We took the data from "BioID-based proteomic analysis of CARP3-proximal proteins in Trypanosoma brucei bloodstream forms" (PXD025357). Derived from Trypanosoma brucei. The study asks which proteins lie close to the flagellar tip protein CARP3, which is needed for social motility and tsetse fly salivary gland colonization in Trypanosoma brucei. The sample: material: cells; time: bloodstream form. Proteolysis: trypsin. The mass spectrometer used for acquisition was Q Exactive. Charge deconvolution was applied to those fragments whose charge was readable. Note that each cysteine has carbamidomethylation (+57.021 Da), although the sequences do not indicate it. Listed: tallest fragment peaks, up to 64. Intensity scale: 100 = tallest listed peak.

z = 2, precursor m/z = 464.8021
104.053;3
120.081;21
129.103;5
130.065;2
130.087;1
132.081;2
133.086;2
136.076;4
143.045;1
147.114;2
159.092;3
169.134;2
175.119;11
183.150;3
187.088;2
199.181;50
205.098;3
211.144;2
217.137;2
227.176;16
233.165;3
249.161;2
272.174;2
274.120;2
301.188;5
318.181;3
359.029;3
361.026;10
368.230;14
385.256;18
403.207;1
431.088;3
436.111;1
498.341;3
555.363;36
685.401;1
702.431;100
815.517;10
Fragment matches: 120.081 -> immonium F | 175.119 -> y(1) | 183.150 -> internal LP-CO | 199.181 -> a(2) | 205.098 -> internal FG | 211.144 -> internal LP | 227.176 -> b(2) | 318.181 -> internal LFG | 368.230 -> y(3)-NH3 | 385.256 -> y(3) | 498.341 -> y(4) | 555.363 -> y(5) | 685.401 -> y(6)-NH3 | 702.431 -> y(6) | 815.517 -> y(7)
Candidate: LLFGLPIR
Chance of being right: 99%
Close rivals: -
PTMs: none
Calculated mass: 927.5906 Da
Error: -1.0 ppm
Taxon: Trypanosoma brucei
Order taken from the database: P6-I7